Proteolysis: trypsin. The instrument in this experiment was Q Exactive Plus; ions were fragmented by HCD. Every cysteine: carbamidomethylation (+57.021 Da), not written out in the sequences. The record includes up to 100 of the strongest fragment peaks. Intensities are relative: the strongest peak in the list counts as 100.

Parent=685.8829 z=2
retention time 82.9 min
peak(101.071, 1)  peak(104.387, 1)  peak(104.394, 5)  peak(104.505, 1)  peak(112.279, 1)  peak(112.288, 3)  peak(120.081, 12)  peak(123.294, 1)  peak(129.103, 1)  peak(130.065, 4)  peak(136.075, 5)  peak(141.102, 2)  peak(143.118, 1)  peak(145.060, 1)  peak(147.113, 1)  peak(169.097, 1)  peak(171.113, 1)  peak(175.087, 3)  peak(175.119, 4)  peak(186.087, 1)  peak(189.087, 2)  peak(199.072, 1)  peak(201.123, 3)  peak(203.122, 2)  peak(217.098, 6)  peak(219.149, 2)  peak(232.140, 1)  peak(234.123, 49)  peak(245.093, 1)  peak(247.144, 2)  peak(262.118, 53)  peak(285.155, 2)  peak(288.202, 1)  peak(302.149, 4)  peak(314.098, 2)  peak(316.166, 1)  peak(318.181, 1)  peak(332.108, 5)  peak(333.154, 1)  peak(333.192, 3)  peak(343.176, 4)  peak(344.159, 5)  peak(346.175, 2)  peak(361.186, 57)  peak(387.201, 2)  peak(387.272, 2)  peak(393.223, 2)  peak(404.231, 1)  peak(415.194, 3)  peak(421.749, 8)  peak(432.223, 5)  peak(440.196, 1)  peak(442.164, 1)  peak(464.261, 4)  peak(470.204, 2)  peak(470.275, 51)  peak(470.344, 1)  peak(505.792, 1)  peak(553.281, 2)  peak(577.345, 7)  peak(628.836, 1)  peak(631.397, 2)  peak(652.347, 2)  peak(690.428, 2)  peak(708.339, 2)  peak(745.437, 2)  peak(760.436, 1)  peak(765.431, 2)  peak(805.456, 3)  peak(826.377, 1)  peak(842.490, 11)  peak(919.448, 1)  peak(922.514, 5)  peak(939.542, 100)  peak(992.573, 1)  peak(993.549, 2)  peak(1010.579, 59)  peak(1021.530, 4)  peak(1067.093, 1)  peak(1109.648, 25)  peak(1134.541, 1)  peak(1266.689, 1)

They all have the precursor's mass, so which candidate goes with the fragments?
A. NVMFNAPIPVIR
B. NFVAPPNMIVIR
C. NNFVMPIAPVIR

B, NFVAPPNMIVIR. Ion types: b and y; matched: 3 for A, 15 for B and 3 for C.

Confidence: confident, 99%
Interpreted peaks:
120.081 → Imm-F
141.102 → internal AP-CO
143.118 → internal VA-CO
169.097 → internal AP
171.113 → internal VA
175.119 → y1
219.149 → internal FV-CO
234.123 → a2
245.093 → b2-NH3
247.144 → internal FV
262.118 → b2
288.202 → y2
318.181 → internal FVA
333.192 → a3
343.176 → b3-H2O
344.159 → b3-NH3
361.186 → b3
387.272 → y3
404.231 → a4
415.194 → b4-NH3
421.749 → y7 2+
432.223 → b4
440.196 → internal PPNM
470.275 → y8 2+
505.792 → y9 2+
553.281 → internal PPNMI
631.397 → y5
652.347 → internal PPNMIV
745.437 → y6
842.490 → y7
922.514 → y8-NH3
939.542 → y8
993.549 → y9-NH3
1010.579 → y9
1109.648 → y10